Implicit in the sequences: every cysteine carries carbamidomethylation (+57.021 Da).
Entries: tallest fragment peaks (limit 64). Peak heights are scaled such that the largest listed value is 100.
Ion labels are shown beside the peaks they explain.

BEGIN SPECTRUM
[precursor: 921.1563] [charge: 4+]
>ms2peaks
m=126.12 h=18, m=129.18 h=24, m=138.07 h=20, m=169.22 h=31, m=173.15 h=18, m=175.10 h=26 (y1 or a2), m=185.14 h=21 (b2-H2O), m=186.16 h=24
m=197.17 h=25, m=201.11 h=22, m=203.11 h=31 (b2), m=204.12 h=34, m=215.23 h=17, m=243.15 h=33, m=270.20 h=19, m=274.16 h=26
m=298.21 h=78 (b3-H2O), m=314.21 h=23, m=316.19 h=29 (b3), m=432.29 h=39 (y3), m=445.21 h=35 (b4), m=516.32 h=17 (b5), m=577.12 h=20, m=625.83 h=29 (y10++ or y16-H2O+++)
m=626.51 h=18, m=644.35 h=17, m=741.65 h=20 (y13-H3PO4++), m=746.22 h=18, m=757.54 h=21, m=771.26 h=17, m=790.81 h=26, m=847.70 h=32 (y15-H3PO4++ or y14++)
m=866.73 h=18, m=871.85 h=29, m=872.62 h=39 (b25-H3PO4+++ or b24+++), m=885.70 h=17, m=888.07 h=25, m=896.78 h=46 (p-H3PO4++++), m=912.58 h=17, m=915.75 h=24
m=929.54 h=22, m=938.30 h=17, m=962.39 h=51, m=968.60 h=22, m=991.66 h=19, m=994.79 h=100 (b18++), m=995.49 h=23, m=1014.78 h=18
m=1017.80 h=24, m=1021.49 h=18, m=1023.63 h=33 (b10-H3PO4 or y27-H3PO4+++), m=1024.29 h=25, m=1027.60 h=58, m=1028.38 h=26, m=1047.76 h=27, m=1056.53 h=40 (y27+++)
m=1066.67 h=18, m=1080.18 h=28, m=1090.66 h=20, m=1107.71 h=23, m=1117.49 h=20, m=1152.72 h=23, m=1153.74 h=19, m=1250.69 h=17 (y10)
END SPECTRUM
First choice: DSLEAS[+79.9663]PVLEDNSSHKTPDSLEPSPLKES[+79.9663]PCR
Posterior probability: 60%
Alternative assignments: DSLEASPVLEDNSSHKT[+79.9663]PDSLEPSPLKES[+79.9663]PCR (15%); DSLEASPVLEDNS[+79.9663]SHKTPDSLEPSPLKES[+79.9663]PCR (10%); DSLEASPVLEDNSS[+79.9663]HKTPDSLEPSPLKES[+79.9663]PCR (5%)
The doubt is over which residue is modified.

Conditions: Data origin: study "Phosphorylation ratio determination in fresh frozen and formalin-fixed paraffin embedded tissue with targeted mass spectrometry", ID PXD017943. Species sampled: Homo sapiens. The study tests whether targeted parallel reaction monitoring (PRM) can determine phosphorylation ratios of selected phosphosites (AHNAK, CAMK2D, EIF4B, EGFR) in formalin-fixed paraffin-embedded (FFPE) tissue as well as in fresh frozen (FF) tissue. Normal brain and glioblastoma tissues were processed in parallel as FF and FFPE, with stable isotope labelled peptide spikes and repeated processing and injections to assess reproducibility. The mass spectrometer was Orbitrap Fusion Lumos. The fragment scans are low resolution (about ±0.5 m/z).